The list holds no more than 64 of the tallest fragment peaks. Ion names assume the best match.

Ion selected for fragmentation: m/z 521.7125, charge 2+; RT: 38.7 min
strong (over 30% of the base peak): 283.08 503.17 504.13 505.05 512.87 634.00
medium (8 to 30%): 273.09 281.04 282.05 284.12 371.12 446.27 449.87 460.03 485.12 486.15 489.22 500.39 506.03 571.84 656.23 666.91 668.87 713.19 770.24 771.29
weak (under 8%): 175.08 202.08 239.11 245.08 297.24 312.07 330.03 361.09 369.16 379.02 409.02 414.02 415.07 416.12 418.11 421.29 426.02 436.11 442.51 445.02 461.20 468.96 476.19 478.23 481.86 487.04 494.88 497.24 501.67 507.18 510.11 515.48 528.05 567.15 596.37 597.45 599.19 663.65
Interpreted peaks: y1 = 175.08 | b3 = 202.08 | a4 = 245.08 | b4 = 273.09 | b5-18 = 312.07 | b5 = 330.03 | b6-18 = 369.16 | y3 = 379.02 | y10^2 = 449.87 | b8-18 = 497.24 | y4-18 = 510.11 | precursor-18^2 = 512.87 | y4 = 528.05 | y5 = 599.19 | y6 = 656.23 | y7 = 713.19 | y8 = 770.24 | y8 iso1 = 771.29
Putative IDs:
* SGGAGGGAC(mmts)GFR | 99%
Modifications: methylthio (MMTS) blocking on C9
Formula: C40H63N15O14S2
Precursor error: -1.5 ppm
Share of listed intensity explained: 27%
Bond coverage: 9 of 11
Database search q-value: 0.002
Protein: Keratin, type II cytoskeletal 2 oral (KRT76, Q01546)
Location: 36-47
Precursor neutral mass: 1041.410 Da

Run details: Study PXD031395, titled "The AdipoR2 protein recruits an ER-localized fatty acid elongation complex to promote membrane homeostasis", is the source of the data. Organisms in this study: Caenorhabditis elegans and Homo sapiens. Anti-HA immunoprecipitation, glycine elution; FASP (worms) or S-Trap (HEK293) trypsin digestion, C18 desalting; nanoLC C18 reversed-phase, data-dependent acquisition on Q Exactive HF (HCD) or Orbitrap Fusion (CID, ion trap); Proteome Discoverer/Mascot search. The sample: material: whole worms; genotype: HA::PAQR-2 (endogenous tag); extract: anti-HA immunoprecipitate; method: Orbitrap Fusion, CID ion trap. Digested with trypsin. The peptide ions were fragmented by CID. Expect fragment mass errors of up to 0.5 m/z.